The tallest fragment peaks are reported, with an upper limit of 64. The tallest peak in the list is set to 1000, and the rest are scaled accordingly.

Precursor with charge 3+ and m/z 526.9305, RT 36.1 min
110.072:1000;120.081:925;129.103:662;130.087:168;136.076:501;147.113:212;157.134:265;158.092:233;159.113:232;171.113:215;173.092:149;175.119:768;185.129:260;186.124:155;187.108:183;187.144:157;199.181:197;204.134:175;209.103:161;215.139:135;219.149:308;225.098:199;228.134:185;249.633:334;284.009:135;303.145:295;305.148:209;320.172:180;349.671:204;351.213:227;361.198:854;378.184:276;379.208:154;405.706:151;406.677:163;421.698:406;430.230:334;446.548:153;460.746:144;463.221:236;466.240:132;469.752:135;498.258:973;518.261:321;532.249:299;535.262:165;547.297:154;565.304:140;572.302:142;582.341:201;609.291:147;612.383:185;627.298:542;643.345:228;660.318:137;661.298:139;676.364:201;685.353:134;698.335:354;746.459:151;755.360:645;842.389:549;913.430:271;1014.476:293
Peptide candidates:
1. LGAHSVTASGAEHWR (very strong)
Modifications: none
Chemical formula: C68H103N23O21
Monoisotopic mass: 1577.7699 Da
Mass error: -0.1 ppm
Backbone bonds with an ion: 13 of 14
Protein match: Synaptotagmin-11 (SYT11, Q9BT88)
Residues: 398-412
Observed mass: 1577.770 Da
Residues the ladder does not order: L1-G2
What each peak is: {"110.072": "immonium H", "158.092": "y1-NH3", "159.113": "int(SV-CO)", "171.113": "b2", "173.092": "int(TA)", "175.119": "y1", "187.108": "int(SV)", "209.103": "int(AH)", "225.098": "int(HS)", "249.633": "y3 2+", "305.148": "y4-H2O 2+", "349.671": "y5 2+", "351.213": "a4", "361.198": "y2", "378.184": "y6 2+", "379.208": "b4", "421.698": "y7 2+", "446.548": "y12 3+", "466.240": "b5", "498.258": "y3", "547.297": "b6-H2O", "565.304": "b6", "609.291": "y4-H2O", "627.298": "y4", "660.318": "y12-H2O 2+", "698.335": "y5", "755.360": "y6", "842.389": "y7", "913.430": "y8", "1014.476": "y9"}

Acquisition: The sample material stems from Homo sapiens. Precursors were fragmented using HCD.